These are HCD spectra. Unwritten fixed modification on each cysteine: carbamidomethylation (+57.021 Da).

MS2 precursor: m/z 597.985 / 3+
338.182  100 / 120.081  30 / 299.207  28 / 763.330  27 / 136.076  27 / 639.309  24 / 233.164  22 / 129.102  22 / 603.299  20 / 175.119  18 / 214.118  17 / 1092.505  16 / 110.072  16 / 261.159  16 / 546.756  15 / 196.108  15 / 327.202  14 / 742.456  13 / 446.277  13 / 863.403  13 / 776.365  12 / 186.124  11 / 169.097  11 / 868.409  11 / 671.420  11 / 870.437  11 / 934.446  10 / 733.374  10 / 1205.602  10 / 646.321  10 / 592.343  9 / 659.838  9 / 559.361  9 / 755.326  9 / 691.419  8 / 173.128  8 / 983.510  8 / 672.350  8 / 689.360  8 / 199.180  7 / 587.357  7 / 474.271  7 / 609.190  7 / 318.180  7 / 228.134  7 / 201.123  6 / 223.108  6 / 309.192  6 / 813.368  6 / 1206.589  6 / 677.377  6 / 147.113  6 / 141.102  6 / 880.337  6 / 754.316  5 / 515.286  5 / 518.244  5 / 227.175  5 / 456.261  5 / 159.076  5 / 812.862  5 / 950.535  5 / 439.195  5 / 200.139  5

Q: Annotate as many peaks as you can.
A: Imm-H = 110.072; Imm-F = 120.081; Imm-Y = 136.076; internal-GT = 159.076; y1 = 175.119; internal-IL-CO = 199.180; internal-IL = 227.175; internal-LF-CO = 233.164; internal-LF = 261.159; internal-GLF = 318.180; y2 = 338.182; internal-HSVD = 439.195; y9++ = 518.244; y10++ = 546.756; y11++ = 603.299; y5 = 639.309; y12++ = 659.838; y13++ = 733.374; y6 = 776.365; y7 = 863.403; y8 = 934.446; y10 = 1092.505; y11 = 1205.602

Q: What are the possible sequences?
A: RGLFILGTASHSVDYR - very high, 99%

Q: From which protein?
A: FAD-dependent oxidoreductase domain-containing protein 2 (FOXRED2, Q8IWF2), residues 377 to 392.

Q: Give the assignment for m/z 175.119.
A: Peak at m/z 175.119, assigned y1: the last residue (R), charge 1+.

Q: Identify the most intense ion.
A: The peak at m/z 338.182 is the ion y2, which here means the last 2 residues (YR), charge 1+.